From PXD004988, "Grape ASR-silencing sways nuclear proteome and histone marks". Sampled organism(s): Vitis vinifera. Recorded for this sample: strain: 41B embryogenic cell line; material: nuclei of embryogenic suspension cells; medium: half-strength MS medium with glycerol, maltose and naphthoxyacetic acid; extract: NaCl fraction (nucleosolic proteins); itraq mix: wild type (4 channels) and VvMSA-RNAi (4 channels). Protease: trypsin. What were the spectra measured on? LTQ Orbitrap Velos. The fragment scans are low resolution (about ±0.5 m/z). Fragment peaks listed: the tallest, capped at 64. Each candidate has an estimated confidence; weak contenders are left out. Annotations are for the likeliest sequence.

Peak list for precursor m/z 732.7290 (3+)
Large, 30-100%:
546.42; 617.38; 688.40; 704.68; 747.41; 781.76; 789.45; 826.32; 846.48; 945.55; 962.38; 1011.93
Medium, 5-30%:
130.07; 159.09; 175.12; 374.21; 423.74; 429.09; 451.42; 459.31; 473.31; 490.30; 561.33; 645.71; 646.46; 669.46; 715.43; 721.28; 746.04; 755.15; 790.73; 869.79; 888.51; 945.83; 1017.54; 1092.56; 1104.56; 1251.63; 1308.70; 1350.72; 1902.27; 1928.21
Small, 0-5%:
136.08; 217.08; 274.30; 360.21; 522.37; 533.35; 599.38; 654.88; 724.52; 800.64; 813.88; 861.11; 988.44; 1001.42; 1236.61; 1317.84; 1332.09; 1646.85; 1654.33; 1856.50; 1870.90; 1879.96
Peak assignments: 175.12 is y1, 274.30 is y2, 459.31 is y4, 546.42 is y5, 617.38 is y6, 688.40 is y7, 789.45 is y8, 888.51 is y9, 1017.54 is y10, 1104.56 is y11, 1251.63 is y12, 1350.72 is y13, 490.30 is b2, 561.33 is b3, 747.41 is b4, 374.21 is b4^2+, 846.48 is b5, 423.74 is b5^2+, 945.55 is b6, 1092.56 is b7, 1308.70 is b9, 654.88 is b9^2+, 704.68 is b10^2+, 755.15 is b11^2+, 790.73 is b12^2+, 826.32 is b13^2+, 869.79 is b14^2+, 962.38 is b16^2+, 1011.93 is b17^2+, 599.38 is y6-H2O, 645.71 is b9-H2O^2+, 746.04 is b11-H2O^2+, 781.76 is b12-H2O^2+, 533.35 is a3, 473.31 is b2-NH3 or b6^2+, 159.09 is imm W
First choice: (+304.21)-GQAWVVFSEVTAASNAVR
Conf.: very strong
Modified residues: an iTRAQ 8-plex tag on the N-terminus
Elemental formula: C91[13C]7H154N27[15N]O29
Monoisotopic mass: 2195.1642 Da
Backbone bonds with an ion: 15 of 17